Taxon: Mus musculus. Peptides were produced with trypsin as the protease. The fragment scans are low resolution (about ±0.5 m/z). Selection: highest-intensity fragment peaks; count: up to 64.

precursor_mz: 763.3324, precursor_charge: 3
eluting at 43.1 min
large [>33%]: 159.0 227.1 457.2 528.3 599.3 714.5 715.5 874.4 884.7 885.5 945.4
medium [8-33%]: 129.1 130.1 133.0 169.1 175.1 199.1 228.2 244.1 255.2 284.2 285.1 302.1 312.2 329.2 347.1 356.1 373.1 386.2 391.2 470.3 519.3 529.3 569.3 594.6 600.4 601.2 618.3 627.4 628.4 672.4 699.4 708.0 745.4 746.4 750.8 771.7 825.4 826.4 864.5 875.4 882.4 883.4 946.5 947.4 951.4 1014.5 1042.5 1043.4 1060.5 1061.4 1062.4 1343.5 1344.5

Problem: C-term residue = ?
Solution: R, arginine.

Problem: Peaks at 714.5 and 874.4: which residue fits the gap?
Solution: The spacing comes out at 159.9. That corresponds to cysteine (C) with carbamidomethylation, residue mass 160.0.

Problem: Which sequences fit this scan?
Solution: SRPEEPEGC(+57.02)WDAC(+57.02)SVAAGGPR
Posterior probability: 99%
Could also be: n/a

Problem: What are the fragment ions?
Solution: 175.1 y1, 329.2 y3, 386.2 y4, 457.2 y5, 528.3 y6, 627.4 y7, 714.5 y8, 874.4 y9, 945.4 y10, 1060.5 y11, 244.1 b2, 470.3 b4, 599.3 b5, 825.4 b7, 882.4 b8, 1042.5 b9, 1343.5 b11, 672.4 b11 2+, 708.0 b12 2+, 312.2 y3-NH3, 227.1 b2-NH3, 864.5 b8-H2O, 159.0 W immonium, 529.3 y6 isotope, 600.4 b5 isotope, 826.4 b7 isotope, 875.4 y9 isotope, 883.4 b8 isotope, 946.5 y10 isotope, 1043.4 b9 isotope, 1061.4 y11 isotope

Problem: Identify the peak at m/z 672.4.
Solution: Identity of m/z 672.4: b11 2+ - the first 11 residues (SRPEEPEGCWD), charge 2+.

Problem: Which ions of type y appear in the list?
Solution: y1, y3, y4, y5, y6, y7, y8, y9, y10 and y11.

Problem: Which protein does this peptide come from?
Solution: Coiled-coil domain-containing protein 102A (Ccdc102a, Q3TMW1), residues 205 to 225.